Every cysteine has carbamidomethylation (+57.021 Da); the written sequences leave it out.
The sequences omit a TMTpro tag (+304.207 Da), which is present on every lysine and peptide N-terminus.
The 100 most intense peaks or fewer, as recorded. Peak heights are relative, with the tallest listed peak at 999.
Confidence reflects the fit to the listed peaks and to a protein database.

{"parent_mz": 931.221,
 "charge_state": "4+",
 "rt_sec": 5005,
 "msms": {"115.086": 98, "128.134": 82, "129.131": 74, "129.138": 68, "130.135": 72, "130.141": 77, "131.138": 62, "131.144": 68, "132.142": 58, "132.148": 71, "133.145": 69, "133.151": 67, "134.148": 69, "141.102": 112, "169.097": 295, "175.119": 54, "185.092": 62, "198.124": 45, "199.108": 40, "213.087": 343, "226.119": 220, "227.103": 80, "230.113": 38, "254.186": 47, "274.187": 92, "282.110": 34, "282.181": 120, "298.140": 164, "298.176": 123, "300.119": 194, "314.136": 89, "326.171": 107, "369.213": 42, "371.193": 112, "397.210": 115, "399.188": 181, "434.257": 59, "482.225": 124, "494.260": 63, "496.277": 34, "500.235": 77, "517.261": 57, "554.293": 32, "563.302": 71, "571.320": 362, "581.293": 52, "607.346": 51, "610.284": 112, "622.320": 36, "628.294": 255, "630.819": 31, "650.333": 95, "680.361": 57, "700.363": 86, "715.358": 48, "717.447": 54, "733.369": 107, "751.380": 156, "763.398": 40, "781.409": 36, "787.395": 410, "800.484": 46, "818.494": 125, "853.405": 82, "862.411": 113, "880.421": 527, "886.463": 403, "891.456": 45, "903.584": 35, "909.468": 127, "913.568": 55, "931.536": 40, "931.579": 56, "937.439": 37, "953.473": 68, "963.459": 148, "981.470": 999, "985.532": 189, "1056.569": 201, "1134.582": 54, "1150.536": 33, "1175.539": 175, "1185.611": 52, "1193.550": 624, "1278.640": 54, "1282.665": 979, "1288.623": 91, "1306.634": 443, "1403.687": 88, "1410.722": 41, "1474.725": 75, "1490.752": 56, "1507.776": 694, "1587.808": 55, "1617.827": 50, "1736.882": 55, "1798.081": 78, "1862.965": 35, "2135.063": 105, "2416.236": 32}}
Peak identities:
tag reporter: 128.134
tag reporter: 129.131
tag reporter: 129.138
tag reporter: 130.135
tag reporter: 130.141
tag reporter: 131.138
tag reporter: 131.144
tag reporter: 132.142
tag reporter: 132.148
tag reporter: 133.145
tag reporter: 133.151
tag reporter: 134.148
int. PA-CO: 141.102
int. PA: 169.097
y1: 175.119
int. PS: 185.092
int. QP-CO: 198.124
int. TP: 199.108
int. PD: 213.087
int. QP: 226.119
int. PE: 227.103
int. TQ: 230.113
y2: 274.187
int. PSD-H2O: 282.110
int. IPA: 282.181
int. PEA: 298.140
int. IPS: 298.176
int. PSD: 300.119
int. TPD: 314.136
int. PDI: 326.171
int. AIPS: 369.213
int. DIPA: 397.210
int. PSDV: 399.188
b1: 434.257
int. PDIPA: 494.260
int. PEAVV: 496.277
int. PSDVT: 500.235
y5-NH3: 554.293
b2: 563.302
y5: 571.320
int. PAIPSD: 581.293
int. PDIPAI: 607.346
int. PQPEAV: 622.320
int. PSDVTQ: 628.294
b3: 650.333
y6: 700.363
b4-H2O: 733.369
b4: 751.380
y7: 787.395
b5-H2O: 862.411
b5: 880.421
y8: 886.463
y17-H2O++: 909.468
a6: 953.473
b6-H2O: 963.459
b6: 981.470
y9: 985.532
y10: 1056.569
b8-H2O: 1175.539
y11: 1185.611
b8: 1193.550
a9: 1278.640
y12: 1282.665
b9-H2O: 1288.623
b9: 1306.634
b10: 1403.687
y13: 1410.722
b11: 1474.725
y14-NH3: 1490.752
y14: 1507.776
b12: 1587.808
y15-H2O: 1617.827
y16: 1736.882
y20: 2135.063
y23: 2416.236
Potential peptides:
1. EESTETPDIPAIPSDVTQPQPEAVVSEPAEVR (prob. 0.99)
Intensity explained: 88%
Bonds covered: 24 of 31
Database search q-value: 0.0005
Protein match: Microtubule-associated protein 2 (Map2, P15146)
Residues: 1209-1240
Species: Rattus norvegicus
Observed mass: 3720.855 Da
Order not fixed by the main ion series: P7-D8, P13-V16, T17-Q18, P28-E30

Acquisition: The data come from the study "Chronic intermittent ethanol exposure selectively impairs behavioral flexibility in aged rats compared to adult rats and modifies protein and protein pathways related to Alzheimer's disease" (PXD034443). The biological material was derived from Rattus norvegicus. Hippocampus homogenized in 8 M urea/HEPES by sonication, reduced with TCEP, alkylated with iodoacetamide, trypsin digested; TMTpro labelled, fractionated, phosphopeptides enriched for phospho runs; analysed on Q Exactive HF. The sample: material: hippocampus; time: aged (70 weeks old at start); tmt mix: ethanol gavage and water gavage rats; fraction: 5. Peptides were generated by digestion with trypsin. Spectra from Q Exactive HF.